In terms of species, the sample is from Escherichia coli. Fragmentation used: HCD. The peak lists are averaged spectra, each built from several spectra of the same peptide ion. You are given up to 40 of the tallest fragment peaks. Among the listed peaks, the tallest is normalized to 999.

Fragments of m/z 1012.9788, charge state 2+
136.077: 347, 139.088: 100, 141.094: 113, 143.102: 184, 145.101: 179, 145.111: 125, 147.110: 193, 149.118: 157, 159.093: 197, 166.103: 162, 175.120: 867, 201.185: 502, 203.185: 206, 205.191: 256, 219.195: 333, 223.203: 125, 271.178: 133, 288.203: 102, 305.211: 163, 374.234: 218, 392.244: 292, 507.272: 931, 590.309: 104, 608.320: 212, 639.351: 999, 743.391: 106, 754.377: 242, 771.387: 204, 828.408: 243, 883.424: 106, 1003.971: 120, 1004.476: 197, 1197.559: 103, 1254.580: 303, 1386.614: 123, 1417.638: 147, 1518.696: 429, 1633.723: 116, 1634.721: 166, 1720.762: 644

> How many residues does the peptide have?
Number of residues: 14.

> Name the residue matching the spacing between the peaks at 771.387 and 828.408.
For a gap of 57.021, the match is glycine (G), with residue mass 57.021.

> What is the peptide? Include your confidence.
#1 [iTRAQ8plex]-SDTYGWQEDSTYIR (0.99)

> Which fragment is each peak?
[(136.077, "Y immonium"), (159.093, "W immonium"), (175.120, "y1"), (271.178, "y2-NH3"), (288.203, "y2"), (305.211, "cleaved tag"), (392.244, "b1"), (507.272, "b2"), (590.309, "b3-H2O"), (608.320, "b3"), (639.351, "y5"), (743.391, "a4"), (754.377, "y6"), (771.387, "b4"), (828.408, "b5"), (883.424, "y7"), (1003.971, "precursor-H2O++"), (1004.476, "precursor-NH3++"), (1197.559, "y9"), (1254.580, "y10"), (1386.614, "b9"), (1417.638, "y11"), (1518.696, "y12"), (1633.723, "y13"), (1634.721, "y13 isotope"), (1720.762, "b12-NH3")]

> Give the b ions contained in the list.
b1, b2, b3, b4, b5 and b9.

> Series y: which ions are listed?
y1, y2, y5, y6, y7, y9, y10, y11, y12 and y13.

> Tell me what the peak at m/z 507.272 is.
That's b2 at m/z 507.272, in other words the first 2 residues (SD), charge 1+.

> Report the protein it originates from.
Aconitate hydratase A (acnA, P25516), residues 628 to 641.